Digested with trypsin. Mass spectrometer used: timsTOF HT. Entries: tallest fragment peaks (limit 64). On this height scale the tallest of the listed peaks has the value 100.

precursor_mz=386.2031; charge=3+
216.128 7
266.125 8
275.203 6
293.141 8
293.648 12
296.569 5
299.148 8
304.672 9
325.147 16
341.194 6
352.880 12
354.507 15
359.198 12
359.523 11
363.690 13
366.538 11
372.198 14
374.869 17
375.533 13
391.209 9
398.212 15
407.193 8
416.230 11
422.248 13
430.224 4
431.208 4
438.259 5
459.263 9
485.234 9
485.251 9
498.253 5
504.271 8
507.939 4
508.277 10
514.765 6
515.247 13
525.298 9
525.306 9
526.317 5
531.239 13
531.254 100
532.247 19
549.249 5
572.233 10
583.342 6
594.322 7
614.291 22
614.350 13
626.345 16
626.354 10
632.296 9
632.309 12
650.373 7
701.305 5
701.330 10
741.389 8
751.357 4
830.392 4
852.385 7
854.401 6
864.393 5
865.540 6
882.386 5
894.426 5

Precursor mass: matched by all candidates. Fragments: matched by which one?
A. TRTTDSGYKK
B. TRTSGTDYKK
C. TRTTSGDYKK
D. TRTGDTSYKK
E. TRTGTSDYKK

D, i.e. TRTGDTSYKK. Matches (b and y ions) = 3 for A, 3 for B, 3 for C, 10 for D and 5 for E.

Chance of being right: 98%
Matched peaks:
b5: 531.25
b6-H2O: 614.29
b4-H2O: 398.21
b3: 359.20
b4: 416.23
b7-H2O: 701.33
y4-NH3: 508.28
y5: 626.35
y4: 525.31
y5-H2O++: 304.67
b6: 632.30
y6: 741.39
b5++: 266.13
y2: 275.20
b3-H2O: 341.19
a8: 854.40
b8-H2O: 864.39
b8: 882.39